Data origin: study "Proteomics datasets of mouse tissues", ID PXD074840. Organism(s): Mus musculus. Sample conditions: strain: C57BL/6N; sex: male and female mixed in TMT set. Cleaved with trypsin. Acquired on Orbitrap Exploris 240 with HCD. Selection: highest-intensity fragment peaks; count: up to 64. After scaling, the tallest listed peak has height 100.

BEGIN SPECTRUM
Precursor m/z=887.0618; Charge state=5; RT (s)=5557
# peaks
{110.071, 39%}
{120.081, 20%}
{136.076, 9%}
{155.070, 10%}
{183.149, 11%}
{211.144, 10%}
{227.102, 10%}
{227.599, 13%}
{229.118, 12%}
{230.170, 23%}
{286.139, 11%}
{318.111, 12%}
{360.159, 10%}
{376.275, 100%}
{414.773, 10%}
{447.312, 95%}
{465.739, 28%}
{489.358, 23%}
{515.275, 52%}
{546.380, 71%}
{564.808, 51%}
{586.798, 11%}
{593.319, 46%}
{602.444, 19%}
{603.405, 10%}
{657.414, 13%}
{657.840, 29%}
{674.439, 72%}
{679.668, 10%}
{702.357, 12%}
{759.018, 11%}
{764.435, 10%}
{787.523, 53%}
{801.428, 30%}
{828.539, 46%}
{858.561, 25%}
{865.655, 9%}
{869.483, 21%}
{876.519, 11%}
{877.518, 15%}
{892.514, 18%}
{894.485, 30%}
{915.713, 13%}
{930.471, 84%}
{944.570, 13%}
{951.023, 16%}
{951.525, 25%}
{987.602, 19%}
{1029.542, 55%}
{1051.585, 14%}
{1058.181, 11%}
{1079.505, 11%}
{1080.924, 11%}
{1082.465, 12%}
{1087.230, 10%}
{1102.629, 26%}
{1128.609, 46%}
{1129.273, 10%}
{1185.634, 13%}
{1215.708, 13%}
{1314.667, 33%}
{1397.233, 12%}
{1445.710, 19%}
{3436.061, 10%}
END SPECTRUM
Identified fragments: 376.275 is y1+ +K[+229.1629], 447.312 is y2+ +A, 894.485 is y12++, 951.023 is y13++ +I, 1087.230 is y27+++, 869.483 is b9+, 586.798 is b12++ +SDT, 1314.667 is b14+ +AA, 657.840 is b14++, 120.081 is immonium F, 230.170 is intact tag, 951.525 is y13++ isotope
Likeliest peptide: RTGPAATTLSDTAAAESLVDSSEVTVIGFFK[+229.1629]DVESDSAK[+229.1629] (prob. 0.60)
Precursor neutral mass: 4430.273 Da